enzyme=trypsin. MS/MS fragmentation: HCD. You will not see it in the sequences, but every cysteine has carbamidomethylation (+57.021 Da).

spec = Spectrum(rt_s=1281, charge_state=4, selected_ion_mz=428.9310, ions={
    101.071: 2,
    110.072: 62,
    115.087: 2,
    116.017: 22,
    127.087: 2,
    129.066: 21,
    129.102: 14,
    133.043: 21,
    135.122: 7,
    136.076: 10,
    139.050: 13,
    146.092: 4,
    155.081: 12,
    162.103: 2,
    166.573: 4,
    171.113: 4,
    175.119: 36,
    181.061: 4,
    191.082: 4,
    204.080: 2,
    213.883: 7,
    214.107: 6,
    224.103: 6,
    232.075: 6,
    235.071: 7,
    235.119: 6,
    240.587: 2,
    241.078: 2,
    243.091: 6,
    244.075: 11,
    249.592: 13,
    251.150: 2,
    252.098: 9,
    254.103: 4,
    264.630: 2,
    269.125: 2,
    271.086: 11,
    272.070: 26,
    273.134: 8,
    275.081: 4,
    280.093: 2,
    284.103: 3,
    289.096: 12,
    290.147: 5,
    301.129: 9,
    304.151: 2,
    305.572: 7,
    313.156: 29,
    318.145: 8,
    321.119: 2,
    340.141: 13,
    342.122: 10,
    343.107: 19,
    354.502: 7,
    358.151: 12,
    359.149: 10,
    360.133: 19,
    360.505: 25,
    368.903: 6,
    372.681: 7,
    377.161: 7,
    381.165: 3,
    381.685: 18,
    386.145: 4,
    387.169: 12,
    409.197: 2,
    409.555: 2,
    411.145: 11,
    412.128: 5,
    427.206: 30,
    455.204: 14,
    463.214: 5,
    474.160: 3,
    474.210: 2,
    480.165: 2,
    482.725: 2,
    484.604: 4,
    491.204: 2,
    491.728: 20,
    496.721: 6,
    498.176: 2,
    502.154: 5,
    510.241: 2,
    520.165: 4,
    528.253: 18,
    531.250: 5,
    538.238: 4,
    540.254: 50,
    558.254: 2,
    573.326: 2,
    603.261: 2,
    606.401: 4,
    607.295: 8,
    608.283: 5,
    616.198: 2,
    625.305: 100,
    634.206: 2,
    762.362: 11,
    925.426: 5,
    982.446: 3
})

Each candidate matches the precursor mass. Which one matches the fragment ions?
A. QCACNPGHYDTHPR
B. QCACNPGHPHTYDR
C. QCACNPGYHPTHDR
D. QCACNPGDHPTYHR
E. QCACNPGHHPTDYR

C - QCACNPGYHPTHDR. The counts of b and y ions that match are 13 for A, 12 for B, 20 for C, 11 for D and 11 for E.

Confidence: 0.99
Peaks accounted for: a1 = 101.071, imm. H = 110.072, internal-PG-CO = 127.087, imm. C(cam) = 133.043, imm. Y = 136.076, internal-PG = 155.081, y1 = 175.119, internal-CA-CO = 204.080, y3 2+ = 214.107, internal-CA = 232.075, internal-HP = 235.119, y4 2+ = 264.630, internal-NPG = 269.125, b2-H2O = 271.086, b2-NH3 = 272.070, internal-YH-CO = 273.134, internal-CN = 275.081, b2 = 289.096, y2 = 290.147, internal-YH = 301.129, y5-H2O 2+ = 304.151, y5 2+ = 313.156, internal-PGY = 318.145, b3-H2O = 342.122, b3-NH3 = 343.107, internal-GYH = 358.151, b3 = 360.133, y9 3+ = 360.505, y6-H2O 2+ = 372.681, y6 2+ = 381.685, y3-H2O = 409.197, y3 = 427.206, internal-PGYH = 455.204, y7 2+ = 463.214, y8-H2O 2+ = 482.725, y8 2+ = 491.728, b4-H2O = 502.154, y4-H2O = 510.241, b4 = 520.165, y4 = 528.253, y9-H2O 2+ = 531.250, y9 2+ = 540.254, y5-H2O = 607.295, y5-NH3 = 608.283, b5-H2O = 616.198, y5 = 625.305, b5 = 634.206, y6 = 762.362, y7 = 925.426, y8 = 982.446